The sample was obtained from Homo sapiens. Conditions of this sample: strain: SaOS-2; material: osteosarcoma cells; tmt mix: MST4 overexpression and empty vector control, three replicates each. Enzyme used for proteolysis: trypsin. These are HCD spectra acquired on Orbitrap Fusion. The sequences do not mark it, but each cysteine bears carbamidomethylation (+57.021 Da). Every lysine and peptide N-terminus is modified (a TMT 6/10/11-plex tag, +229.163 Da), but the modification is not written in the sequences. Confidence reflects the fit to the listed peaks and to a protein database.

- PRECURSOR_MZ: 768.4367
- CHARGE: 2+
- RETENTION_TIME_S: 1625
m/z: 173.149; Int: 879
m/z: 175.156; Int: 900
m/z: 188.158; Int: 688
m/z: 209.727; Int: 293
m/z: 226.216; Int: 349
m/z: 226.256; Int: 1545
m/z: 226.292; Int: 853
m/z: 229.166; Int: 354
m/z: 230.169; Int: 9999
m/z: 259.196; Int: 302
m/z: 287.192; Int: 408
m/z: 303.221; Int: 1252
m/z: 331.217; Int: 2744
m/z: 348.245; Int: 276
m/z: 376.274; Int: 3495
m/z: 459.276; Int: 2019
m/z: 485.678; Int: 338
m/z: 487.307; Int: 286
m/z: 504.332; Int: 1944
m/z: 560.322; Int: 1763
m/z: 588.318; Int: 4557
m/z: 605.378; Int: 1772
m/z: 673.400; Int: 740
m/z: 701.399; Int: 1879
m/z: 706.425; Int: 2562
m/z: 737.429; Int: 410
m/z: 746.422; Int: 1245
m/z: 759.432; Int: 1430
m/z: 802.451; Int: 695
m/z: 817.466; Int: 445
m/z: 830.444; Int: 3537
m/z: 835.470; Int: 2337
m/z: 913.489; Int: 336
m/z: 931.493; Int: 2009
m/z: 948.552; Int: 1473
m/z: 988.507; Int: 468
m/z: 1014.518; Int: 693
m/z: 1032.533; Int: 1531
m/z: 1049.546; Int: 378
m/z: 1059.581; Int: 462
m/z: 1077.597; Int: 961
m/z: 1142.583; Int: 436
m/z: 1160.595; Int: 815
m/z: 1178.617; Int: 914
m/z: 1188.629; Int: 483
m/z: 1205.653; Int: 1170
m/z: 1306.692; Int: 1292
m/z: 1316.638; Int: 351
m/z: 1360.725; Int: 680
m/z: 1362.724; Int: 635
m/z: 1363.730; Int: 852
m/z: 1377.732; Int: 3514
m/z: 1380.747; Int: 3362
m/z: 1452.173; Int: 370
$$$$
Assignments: intact tag = 230.169, a1 = 303.221, b1 = 331.217, y1 = 376.274, b2 = 459.276, y2-NH3 = 487.307, y2 = 504.332, a3 = 560.322, b3 = 588.318, y3 = 605.378, b4 = 701.399, y4 = 706.425, precursor-H2O++ = 759.432, a5 = 802.451, y5-H2O = 817.466, b5 = 830.444, y5 = 835.470, b6-H2O = 913.489, b6 = 931.493, y6 = 948.552, b7-H2O = 1014.518, b7 = 1032.533, y7-H2O = 1059.581, y7 = 1077.597, b8-H2O = 1142.583, b8 = 1160.595, y8-NH3 = 1188.629, y8 = 1205.653
Interpretation: TQELETTQK (confidence 0.99)
Modified residues: only the fixed ones | Formula: C60[13C]8H116N14[15N]2O23 | Calculated mass: 1534.8608 Da | Mass error: -1.3 ppm | Backbone bonds with an ion: 8 of 8 | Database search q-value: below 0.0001 | Protein: Kinesin-like protein KIF11 (KIF11, P52732) | Position in protein: 458-466 | Organism: Homo sapiens | Observed mass: 1534.859 Da | Order not shown by the fragments: none